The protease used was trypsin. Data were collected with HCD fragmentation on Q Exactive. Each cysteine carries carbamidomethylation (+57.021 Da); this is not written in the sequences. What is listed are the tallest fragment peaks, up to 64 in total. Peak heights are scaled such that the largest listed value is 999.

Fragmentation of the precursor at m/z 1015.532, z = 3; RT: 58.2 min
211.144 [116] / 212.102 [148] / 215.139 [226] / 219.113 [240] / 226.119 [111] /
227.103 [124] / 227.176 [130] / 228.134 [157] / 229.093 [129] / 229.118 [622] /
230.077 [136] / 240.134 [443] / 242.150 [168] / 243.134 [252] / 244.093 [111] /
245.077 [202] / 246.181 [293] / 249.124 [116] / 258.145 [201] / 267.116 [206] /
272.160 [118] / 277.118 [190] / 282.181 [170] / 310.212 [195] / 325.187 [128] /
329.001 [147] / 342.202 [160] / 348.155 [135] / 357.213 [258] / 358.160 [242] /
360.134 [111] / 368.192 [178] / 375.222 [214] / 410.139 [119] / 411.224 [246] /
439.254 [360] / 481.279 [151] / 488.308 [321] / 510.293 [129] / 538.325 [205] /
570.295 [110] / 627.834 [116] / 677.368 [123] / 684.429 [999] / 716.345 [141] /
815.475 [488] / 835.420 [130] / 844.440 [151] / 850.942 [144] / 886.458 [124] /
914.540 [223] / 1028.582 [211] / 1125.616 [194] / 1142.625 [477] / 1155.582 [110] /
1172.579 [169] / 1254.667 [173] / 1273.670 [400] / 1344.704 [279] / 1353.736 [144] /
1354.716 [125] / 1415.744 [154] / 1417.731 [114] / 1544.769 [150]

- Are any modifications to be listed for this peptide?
  Negative.

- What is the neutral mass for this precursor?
  In daltons, 3043.574, from (m/z − 1.00728) × 3.

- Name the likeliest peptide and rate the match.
  VEEKTEKPALEVFEAAMNNVMPVLEVK [0.99]

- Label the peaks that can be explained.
  215.139,int(LE-CO)
229.093,int(NN)
229.118,b2
240.134,int(EK-H2O)
243.134,int(LE)
246.181,y2
249.124,int(FE-CO)
258.145,int(EK)
277.118,int(FE)
282.181,int(PAL)
310.212,int(PVL)
342.202,int(LEV)
348.155,int(FEA)
357.213,y3-H2O
358.160,b3
360.134,int(MNN)
375.222,y3
411.224,int(PALE)
439.254,int(PVLE)
488.308,y4
510.293,int(PALEV)
538.325,int(PVLEV)
627.834,b11²⁺
677.368,b12²⁺
684.429,y6
716.345,b6
815.475,y7
844.440,b7
850.942,b15²⁺
886.458,b16²⁺
914.540,y8
1028.582,y9
1125.616,b10
1142.625,y10
1172.579,b21-NH3²⁺
1254.667,b11
1273.670,y11
1344.704,y12
1353.736,b12
1415.744,y13
1544.769,y14

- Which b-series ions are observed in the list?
  b2, b3, b6, b7, b10, b11, b12, b15 and b16.